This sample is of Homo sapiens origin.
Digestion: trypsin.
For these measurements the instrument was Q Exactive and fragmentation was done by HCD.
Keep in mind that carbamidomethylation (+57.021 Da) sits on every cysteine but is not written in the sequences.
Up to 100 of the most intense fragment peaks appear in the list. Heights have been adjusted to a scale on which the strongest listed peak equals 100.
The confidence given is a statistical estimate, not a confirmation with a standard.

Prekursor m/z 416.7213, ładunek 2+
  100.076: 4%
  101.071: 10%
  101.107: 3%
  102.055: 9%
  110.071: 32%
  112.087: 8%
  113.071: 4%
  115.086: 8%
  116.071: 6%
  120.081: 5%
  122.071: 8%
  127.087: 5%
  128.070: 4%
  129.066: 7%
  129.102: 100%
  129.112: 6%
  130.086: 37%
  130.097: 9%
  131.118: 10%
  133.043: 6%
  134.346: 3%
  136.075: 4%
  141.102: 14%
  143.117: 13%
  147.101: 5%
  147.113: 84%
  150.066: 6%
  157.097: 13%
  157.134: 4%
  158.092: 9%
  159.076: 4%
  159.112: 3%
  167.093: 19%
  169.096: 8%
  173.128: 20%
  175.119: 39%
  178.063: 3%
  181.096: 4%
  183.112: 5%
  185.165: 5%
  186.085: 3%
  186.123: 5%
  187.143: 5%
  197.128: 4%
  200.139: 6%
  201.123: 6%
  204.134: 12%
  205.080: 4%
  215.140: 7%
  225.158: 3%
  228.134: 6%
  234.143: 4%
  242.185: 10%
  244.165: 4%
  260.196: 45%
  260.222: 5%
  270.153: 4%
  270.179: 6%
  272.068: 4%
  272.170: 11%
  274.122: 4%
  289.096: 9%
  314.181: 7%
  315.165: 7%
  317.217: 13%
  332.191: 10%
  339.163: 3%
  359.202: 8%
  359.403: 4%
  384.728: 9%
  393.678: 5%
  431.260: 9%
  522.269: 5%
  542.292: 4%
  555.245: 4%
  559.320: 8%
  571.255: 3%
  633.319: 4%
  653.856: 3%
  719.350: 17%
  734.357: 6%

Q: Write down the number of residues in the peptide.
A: Peptide length = 7 residues.

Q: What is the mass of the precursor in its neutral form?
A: 831.428 Da, obtained as 2 × (m/z − 1.00728).

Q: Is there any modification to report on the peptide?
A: Nope.

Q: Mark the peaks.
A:
101.071	imm Q
101.107	imm K
129.102	y1-H2O
130.086	y1-NH3
133.043	imm C(cam)
147.113	y1
186.123	y2-H2O
204.134	y2
274.122	b2
314.181	y3-H2O
315.165	y3-NH3
332.191	y3
431.260	y4
542.292	y5-NH3
559.320	y5
719.350	y6

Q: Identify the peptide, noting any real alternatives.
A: ICQVQGK [99%]

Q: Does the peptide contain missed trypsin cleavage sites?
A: Count: 0.

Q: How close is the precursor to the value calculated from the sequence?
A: Calc. m/z 416.7209, error +0.9 ppm.